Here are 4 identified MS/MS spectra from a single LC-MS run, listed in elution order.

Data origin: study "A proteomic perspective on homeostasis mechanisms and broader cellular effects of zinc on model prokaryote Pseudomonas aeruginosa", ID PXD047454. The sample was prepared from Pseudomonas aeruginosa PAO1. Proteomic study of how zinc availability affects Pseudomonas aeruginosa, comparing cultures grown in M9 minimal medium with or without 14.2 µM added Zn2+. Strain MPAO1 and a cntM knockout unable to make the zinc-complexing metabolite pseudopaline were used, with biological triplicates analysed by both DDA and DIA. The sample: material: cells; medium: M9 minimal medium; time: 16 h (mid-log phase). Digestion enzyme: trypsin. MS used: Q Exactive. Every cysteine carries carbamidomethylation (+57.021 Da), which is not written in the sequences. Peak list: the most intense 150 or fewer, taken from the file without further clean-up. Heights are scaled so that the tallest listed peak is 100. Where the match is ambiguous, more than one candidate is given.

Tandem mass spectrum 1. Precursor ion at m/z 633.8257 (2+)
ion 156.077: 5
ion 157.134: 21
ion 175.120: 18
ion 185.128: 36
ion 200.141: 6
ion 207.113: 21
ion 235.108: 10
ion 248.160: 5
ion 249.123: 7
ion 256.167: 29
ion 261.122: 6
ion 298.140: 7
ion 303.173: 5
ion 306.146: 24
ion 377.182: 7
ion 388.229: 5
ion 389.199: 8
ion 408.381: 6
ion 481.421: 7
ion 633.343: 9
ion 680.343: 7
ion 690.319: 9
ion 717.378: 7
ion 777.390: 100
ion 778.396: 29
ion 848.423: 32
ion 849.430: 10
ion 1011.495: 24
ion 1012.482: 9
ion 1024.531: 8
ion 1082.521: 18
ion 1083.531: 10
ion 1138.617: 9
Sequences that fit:
- IAAYAPYENVR (99%)
Identified fragments:
m/z 777.390: y6+
m/z 185.128: b2+
m/z 848.423: y7+
m/z 778.396: y6+ M+1
m/z 256.167: b3+
m/z 306.146: int AAY
m/z 1011.495: y8+
m/z 157.134: a2+
m/z 207.113: int AY-CO
m/z 175.120: y1+
m/z 1082.521: y9+
m/z 1083.531: y9+ M+1
m/z 235.108: int AY
m/z 849.430: y7+ M+1
m/z 389.199: y6++
m/z 377.182: int AAYA
m/z 680.343: y5+
m/z 261.122: int PY
m/z 388.229: y3+

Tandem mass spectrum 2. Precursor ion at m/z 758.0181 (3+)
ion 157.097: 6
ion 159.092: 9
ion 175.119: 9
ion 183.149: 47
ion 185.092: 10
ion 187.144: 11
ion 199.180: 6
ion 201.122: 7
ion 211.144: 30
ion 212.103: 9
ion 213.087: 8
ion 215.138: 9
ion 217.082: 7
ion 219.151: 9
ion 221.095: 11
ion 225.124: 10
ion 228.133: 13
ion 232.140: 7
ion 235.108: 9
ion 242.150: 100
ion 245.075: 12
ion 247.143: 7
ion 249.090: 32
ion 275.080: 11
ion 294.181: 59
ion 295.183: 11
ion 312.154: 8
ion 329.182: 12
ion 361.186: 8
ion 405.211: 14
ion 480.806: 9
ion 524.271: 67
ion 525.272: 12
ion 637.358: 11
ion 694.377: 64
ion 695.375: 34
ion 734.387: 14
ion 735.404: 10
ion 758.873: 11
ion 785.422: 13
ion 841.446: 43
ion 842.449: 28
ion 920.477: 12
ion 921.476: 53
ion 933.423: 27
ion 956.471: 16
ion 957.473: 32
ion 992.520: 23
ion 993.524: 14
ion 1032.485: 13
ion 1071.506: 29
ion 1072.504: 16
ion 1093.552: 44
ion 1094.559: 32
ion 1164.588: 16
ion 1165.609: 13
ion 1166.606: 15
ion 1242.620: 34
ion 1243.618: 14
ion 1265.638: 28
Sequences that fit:
- LQVQTLDENCDDFGITEFK (90%)
Identified fragments:
m/z 242.150: b2+
m/z 524.271: y4+
m/z 694.377: y6+
m/z 294.181: y2+
m/z 841.446: y7+
m/z 695.375: y6+ M+1
m/z 1071.506: y9+
m/z 842.449: y7+ M+1
m/z 1072.504: y9+ M+1
m/z 956.471: y8+
m/z 405.211: y3-H2O+
m/z 329.182: int VQT
m/z 525.272: y4+ M+1
m/z 295.183: y2+ M+1
m/z 637.358: y5+
m/z 225.124: b2-NH3+

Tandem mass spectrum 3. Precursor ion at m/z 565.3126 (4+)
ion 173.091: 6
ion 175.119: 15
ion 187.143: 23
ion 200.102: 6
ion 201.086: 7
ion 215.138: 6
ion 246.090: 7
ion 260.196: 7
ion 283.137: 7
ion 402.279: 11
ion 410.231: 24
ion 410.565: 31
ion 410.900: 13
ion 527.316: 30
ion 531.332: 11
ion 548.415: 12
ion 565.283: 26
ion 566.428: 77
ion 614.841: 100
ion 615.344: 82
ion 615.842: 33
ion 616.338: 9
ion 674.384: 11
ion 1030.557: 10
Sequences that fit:
- KGDLLFQIDPRPFEAEVKR (90%)
Identified fragments:
m/z 614.841: y10++
m/z 615.344: y10++ M+1
m/z 615.842: y10++ M+2
m/z 410.565: y10+++ M+1
m/z 527.316: b5+
m/z 410.231: y10+++
m/z 175.119: y1+
m/z 410.900: y10+++ M+2
m/z 674.384: b6+
m/z 531.332: y4+
m/z 402.279: y3+
m/z 1030.557: b9+
m/z 201.086: int EA
m/z 283.137: b3-H2O+
m/z 173.091: int EA-CO

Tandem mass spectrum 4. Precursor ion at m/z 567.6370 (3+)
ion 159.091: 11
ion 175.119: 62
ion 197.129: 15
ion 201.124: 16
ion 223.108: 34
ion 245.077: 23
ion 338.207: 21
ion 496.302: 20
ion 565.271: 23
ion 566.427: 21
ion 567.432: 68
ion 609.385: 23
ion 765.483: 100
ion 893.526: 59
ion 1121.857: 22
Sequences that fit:
- YSSLDELQGVLAHIR (90%)
Identified fragments:
m/z 765.483: y7+
m/z 175.119: y1+
m/z 893.526: y8+
m/z 223.108: a2+
m/z 245.077: int DE
m/z 609.385: y5+
m/z 496.302: y4+
m/z 201.124: int SL